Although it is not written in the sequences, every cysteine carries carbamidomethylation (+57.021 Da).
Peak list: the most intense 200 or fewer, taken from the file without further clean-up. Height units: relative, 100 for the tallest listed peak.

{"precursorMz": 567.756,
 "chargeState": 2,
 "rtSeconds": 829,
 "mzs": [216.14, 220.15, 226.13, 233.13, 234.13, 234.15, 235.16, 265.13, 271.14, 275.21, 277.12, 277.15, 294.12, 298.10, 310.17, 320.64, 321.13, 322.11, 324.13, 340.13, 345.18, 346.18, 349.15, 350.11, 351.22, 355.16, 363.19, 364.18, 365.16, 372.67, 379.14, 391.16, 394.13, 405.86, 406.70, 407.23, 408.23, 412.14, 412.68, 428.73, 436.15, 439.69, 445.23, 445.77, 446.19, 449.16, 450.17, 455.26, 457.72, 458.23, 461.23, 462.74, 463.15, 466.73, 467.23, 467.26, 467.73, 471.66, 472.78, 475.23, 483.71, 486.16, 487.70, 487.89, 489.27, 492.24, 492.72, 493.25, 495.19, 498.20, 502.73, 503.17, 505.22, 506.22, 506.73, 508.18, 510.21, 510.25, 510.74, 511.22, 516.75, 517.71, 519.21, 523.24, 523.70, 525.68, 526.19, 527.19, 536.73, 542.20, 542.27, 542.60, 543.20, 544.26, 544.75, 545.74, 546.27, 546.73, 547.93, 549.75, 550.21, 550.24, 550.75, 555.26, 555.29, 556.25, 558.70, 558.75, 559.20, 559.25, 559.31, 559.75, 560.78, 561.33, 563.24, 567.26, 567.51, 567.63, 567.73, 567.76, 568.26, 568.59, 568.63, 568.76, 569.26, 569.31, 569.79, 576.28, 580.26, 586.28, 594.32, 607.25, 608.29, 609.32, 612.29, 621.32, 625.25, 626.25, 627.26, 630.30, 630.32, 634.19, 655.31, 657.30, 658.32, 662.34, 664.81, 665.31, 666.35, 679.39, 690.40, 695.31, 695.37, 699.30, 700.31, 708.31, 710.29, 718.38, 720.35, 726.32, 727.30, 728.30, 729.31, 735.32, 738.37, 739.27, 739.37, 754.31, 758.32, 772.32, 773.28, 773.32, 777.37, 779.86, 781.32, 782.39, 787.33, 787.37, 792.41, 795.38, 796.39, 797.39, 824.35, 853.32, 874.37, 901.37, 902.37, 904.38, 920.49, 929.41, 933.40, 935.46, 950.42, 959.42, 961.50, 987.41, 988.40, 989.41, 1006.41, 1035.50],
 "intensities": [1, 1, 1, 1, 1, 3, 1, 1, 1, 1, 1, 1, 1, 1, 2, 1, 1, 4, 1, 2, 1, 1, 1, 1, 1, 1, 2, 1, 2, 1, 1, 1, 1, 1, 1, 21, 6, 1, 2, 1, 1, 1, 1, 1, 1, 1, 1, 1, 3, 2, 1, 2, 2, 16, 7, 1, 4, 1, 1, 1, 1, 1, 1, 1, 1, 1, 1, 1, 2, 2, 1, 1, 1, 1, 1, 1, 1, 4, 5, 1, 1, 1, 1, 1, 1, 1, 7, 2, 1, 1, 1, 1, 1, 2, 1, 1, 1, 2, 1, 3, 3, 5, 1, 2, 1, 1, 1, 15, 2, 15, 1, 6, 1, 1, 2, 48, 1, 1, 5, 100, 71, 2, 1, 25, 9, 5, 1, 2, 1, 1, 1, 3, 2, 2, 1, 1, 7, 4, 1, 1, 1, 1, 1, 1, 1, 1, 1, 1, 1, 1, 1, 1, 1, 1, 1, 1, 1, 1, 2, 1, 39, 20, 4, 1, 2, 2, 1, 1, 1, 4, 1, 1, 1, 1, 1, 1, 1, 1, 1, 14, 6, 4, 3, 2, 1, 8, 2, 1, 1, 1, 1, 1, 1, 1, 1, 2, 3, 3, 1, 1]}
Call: DSHGEVFESK (prob. 99%)
Modifications: none | Chemical formula: C48H71N13O19 | Monoisotopic mass: 1133.4989 Da | Bond coverage: 8 of 9 | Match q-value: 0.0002 | Residues whose order the peaks leave open: D1-S2
Annotation: y2 (234.15); y3 (363.19); y4 (510.25); y5 (609.32); y6 (738.37); y7 (795.38); y8++ (466.73); b5 (526.19); b6 (625.25); b7 (772.32); b8 (901.37); b9 (988.40); y3-H2O (345.18); y4-H2O (492.24); y6-H2O (720.35); y7-H2O (777.37); y8-H2O++ (457.72); b3-H2O (322.11); b4-H2O (379.14); b5-H2O (508.18); b6-H2O (607.25); b7-H2O (754.31); parent-H2O++ (558.75); parent-NH3++ (559.25); parent++ (567.76); internal HGE (324.13); y8++ 13C (467.23); y8++ 13C2 (467.73); b5 13C (527.19); parent-NH3++ 13C (559.75); parent++ 13C (568.26); parent++ 13C2 (568.76); parent++ 13C3 (569.26); b6 13C (626.25); b6 13C2 (627.26); b7 13C (773.32); y7 13C (796.39); y7 13C2 (797.39); b8 13C (902.37); b9 13C (989.41)

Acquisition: Species sampled: Flavobacterium sp. F52. Conditions of this sample: material: whole cells; medium: minimal A medium with glucose. The sample was digested using trypsin. The mass spectrometer was Orbitrap Fusion.